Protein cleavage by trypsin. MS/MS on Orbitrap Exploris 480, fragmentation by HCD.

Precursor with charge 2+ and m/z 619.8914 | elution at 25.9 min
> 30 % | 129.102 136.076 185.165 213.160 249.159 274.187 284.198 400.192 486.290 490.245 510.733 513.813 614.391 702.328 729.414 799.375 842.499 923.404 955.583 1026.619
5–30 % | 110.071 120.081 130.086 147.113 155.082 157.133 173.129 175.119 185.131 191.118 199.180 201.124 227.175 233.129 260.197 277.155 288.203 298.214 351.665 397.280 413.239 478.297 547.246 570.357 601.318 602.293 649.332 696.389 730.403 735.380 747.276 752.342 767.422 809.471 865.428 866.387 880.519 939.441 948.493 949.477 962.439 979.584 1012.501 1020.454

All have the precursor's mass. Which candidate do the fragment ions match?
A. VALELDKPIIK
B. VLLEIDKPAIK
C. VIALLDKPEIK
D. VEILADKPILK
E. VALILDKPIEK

Option: C; peptide: VIALLDKPEIK. b and y ions matched: 8 for A, 7 for B, 15 for C, 4 for D and 10 for E.

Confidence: 0.99
Peak annotations:
mz,ion
129.102,y1-H2O
130.086,y1-NH3
147.113,y1
185.165,a2
199.180,int. LL-CO
213.160,b2
227.175,int. LL
260.197,y2
284.198,b3
298.214,int. IAL
397.280,b4
413.239,y7-NH3²⁺
478.297,y8²⁺
486.290,y4
513.813,y9²⁺
570.357,y10²⁺
614.391,y5
729.414,y6
842.499,y7
955.583,y8
979.584,b9
1026.619,y9